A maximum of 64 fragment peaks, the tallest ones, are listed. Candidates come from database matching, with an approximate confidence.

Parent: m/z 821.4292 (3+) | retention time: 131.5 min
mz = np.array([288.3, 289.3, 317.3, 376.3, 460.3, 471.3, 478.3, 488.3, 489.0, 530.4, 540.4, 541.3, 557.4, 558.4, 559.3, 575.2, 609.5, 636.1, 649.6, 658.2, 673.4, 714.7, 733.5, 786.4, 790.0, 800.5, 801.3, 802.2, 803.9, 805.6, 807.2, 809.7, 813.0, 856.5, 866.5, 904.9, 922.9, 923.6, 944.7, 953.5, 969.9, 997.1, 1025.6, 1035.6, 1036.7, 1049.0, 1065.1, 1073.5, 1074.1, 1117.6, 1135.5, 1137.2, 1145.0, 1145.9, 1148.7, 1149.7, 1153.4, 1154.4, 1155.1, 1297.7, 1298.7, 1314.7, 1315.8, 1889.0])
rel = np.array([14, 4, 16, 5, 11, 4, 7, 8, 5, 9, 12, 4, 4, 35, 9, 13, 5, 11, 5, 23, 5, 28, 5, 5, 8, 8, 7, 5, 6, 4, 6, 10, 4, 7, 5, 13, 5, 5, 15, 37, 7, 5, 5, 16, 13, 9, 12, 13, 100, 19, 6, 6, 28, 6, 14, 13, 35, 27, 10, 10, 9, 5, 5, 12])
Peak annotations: y4++ at 288.3 | b1 at 317.3 | y3 at 460.3 | b3 at 471.3 | y8++ at 488.3 | a4 at 530.4 | b4-H2O at 540.4 | b4-H2O isotope at 541.3 | y4-H2O at 557.4 | b4 at 558.4 | b4 isotope at 559.3 | y4 or b10++ at 575.2 | y10++ at 609.5 | y17+++ at 636.1 | y11++ at 658.2 | y5-NH3 at 673.4 | y12++ at 714.7 | y16++ at 904.9 | b17++ at 944.7 | y17++ at 953.5 | b9 at 1035.6 | b9 isotope at 1036.7 | y20++ at 1073.5 | b20++ at 1145.0 | b10 at 1148.7 | y11-NH3 at 1297.7 | y11-NH3 isotope at 1298.7 | y11 at 1314.7 | y11 isotope at 1315.8
Likeliest peptide: (tmt)-SPGSPPGPELPIETALDDRER
Probability correct: 99%
PTMs: a TMT 6/10/11-plex tag on the N-terminus
Chemical formula: C103[13C]4H173N28[15N]O37
Precursor error: +0.2 ppm
Matched intensity: 50%
Cleavages seen: 11 of 20
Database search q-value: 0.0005
From protein: Partitioning defective 3 homolog (PARD3, Q8TEW0)
Residues the ladder does not order: P2-G3, P6-E9, I12-E13, T14-D17, R19-E20

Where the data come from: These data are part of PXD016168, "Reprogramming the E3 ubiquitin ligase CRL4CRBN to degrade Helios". The origin of the sample is Homo sapiens. The enzyme used for digestion was trypsin. Instrument: Orbitrap Fusion Lumos, CID. The fragment scans are low resolution (about ±0.5 m/z).